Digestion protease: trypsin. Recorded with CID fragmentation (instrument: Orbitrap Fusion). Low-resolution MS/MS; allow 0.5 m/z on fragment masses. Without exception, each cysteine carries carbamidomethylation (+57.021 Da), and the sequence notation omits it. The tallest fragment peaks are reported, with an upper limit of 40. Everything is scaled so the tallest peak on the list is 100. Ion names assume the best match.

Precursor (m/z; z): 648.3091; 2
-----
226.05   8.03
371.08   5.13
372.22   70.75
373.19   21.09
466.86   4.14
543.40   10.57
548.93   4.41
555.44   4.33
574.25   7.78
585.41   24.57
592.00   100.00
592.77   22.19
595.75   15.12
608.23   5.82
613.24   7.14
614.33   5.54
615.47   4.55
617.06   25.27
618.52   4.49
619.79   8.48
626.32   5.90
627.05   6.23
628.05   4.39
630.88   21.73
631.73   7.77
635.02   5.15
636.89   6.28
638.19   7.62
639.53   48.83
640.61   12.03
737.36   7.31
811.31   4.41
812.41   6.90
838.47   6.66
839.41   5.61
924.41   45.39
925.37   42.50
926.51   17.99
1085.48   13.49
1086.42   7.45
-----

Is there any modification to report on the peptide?
The answer is no.

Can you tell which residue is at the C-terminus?
Lysine (K)

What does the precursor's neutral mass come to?
1294.604 Da, from (m/z − 1.00728) × 2.

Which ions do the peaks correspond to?
m/z 372.22: y3
m/z 574.25: y5
m/z 737.36: y6
m/z 838.47: y7
m/z 1085.48: y9
m/z 543.40: y9(2+)
m/z 592.00: y10(2+)
m/z 371.08: b3
m/z 924.41: b8
m/z 639.53: parent-18(2+)
m/z 373.19: y3 M+1
m/z 1086.42: y9 M+1

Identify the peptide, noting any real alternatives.
1. IPCSTYSDPQK: 99%

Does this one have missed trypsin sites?
The peptide contains none.

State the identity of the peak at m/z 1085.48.
m/z 1085.48: y9, the last 9 residues (CSTYSDPQK), charge 1+.